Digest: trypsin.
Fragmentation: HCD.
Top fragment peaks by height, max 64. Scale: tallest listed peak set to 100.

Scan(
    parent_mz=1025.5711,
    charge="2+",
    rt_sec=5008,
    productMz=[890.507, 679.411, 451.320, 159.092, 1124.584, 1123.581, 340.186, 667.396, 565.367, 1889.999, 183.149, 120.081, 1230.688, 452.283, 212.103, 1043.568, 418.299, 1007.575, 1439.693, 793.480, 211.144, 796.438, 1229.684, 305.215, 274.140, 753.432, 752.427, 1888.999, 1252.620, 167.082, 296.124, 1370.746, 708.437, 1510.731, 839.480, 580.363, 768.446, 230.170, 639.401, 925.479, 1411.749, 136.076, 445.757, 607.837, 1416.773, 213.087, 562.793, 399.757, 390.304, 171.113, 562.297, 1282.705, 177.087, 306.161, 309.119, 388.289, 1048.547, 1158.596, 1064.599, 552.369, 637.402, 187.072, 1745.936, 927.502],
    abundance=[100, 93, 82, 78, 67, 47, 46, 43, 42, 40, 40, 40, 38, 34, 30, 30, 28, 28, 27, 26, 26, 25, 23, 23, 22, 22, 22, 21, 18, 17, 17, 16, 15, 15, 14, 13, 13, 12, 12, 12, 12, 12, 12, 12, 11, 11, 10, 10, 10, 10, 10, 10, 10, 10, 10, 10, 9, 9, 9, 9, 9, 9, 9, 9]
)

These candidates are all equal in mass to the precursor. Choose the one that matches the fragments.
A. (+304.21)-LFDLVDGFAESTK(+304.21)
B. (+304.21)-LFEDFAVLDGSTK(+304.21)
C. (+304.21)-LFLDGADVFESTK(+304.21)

The answer is A. Matched b and y ion counts: 15 for A, 6 for B and 9 for C.

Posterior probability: 0.99
Ion assignments: [(451.320, "y_1"), (565.367, "b_2"), (120.081, "F immonium"), (1043.568, "y_7"), (418.299, "b_1"), (1007.575, "b_6"), (793.480, "b_4"), (305.215, "whole tag"), (1370.746, "y_10"), (839.480, "y_5"), (768.446, "y_4"), (639.401, "y_3"), (1411.749, "b_10"), (390.304, "a_1"), (1282.705, "b_9"), (1158.596, "y_8"), (1064.599, "b_7"), (552.369, "y_2")]